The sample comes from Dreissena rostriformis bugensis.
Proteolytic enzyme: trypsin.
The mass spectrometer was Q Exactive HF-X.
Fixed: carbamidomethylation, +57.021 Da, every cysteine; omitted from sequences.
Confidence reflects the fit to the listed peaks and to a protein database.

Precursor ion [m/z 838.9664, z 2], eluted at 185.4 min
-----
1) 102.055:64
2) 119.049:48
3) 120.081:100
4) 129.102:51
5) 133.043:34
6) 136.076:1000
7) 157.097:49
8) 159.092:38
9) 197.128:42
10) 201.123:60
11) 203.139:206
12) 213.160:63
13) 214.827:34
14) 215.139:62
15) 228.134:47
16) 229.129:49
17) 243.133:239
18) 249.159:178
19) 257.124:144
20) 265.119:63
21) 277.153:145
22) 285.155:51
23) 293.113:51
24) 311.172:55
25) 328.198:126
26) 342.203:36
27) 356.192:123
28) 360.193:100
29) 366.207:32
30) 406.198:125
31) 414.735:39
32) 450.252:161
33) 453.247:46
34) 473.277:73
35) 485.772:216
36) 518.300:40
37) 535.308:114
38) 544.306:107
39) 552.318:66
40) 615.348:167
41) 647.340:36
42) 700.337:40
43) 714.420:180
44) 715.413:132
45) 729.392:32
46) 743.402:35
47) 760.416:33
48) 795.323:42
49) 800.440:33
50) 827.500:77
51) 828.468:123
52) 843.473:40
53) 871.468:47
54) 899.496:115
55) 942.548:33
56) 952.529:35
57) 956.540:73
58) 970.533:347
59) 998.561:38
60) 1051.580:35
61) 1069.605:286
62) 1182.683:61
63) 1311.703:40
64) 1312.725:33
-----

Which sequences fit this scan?
1) VGAGAPVYLAAVLEYLA (prob. 99%)

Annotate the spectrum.
102.055: imm(E) | 129.102: a2 | 136.076: imm(Y) | 157.097: b2 | 197.128: internal PV | 203.139: y2 | 213.160: internal VL | 215.139: internal LE-28 | 228.134: b3 | 243.133: internal LE | 249.159: internal YL-28 | 257.124: internal GAGA | 265.119: internal EY-28 | 277.153: internal YL | 285.155: b4 | 293.113: internal EY | 328.198: a5 | 342.203: internal VLE | 356.192: b5 | 360.193: internal PVY | 366.207: y3 | 406.198: internal LEY | 453.247: b6 | 473.277: internal PVYL | 552.318: b7 | 615.348: internal PVYLAA | 760.416: y7-18 | 828.468: b9 | 899.496: b10 | 952.529: b11-18 | 970.533: b11 | 1051.580: b12-18 | 1069.605: b12 | 1182.683: b13

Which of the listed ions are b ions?
b2, b3, b4, b5, b6, b7, b9, b10, b11, b12 and b13.